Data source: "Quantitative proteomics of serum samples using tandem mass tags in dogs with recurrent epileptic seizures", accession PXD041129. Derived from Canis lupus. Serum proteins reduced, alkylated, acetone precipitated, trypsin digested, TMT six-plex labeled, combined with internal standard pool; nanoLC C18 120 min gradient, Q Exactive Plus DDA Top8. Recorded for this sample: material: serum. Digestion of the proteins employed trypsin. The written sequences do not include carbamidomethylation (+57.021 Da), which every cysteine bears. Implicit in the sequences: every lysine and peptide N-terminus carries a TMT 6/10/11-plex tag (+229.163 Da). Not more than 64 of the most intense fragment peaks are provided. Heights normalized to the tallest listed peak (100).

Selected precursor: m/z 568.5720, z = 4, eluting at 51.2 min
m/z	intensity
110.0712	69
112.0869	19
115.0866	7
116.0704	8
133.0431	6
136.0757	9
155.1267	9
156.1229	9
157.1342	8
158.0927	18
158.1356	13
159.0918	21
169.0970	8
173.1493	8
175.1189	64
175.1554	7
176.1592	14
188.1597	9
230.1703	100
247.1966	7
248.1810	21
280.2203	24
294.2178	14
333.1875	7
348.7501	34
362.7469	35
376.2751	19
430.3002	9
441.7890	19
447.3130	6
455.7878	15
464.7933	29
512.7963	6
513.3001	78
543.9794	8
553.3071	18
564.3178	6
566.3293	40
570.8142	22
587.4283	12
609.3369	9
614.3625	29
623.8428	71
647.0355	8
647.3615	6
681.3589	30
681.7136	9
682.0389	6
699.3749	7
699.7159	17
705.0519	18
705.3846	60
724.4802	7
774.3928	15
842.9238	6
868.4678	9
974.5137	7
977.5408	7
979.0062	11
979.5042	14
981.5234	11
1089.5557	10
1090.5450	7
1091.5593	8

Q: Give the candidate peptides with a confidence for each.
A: KHWN[Deamidated]DCKPALSAR [99%]

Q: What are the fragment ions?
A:
intact tag	230.1703
b4^2+	513.3001
y9^2+	623.8428
imm H	110.0712
y1	175.1189
y8^2+	566.3293
b2^2+	362.7469
y10^2+	681.3589
y6	614.3625
b5^2+	570.8142
imm W	159.0918
imm R-17	112.0869
b7^3+	553.3071
y1-17	158.0927
b12^3+	699.7159
y11^2+	774.3928
b3^2+	455.7878
b1^2+	294.2178
b1	587.4283
b9^3+	609.3369
b10^3+	647.0355
PA internal	169.0970
y3	333.1875
b2	724.4802
y12^2+	842.9238
imm C(cam)	133.0431
parent-17^4+	564.3178

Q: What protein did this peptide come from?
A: Histidine-rich glycoprotein (FETUB, A0A8C0NY37), residues 254 to 266; number of other genes with the same peptide: 2.

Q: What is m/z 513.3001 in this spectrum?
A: That's b4^2+ at m/z 513.3001, in other words the first 4 residues (KHWN), charge 2+.

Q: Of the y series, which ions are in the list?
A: y1, y3, y6, y8, y9, y10, y11 and y12.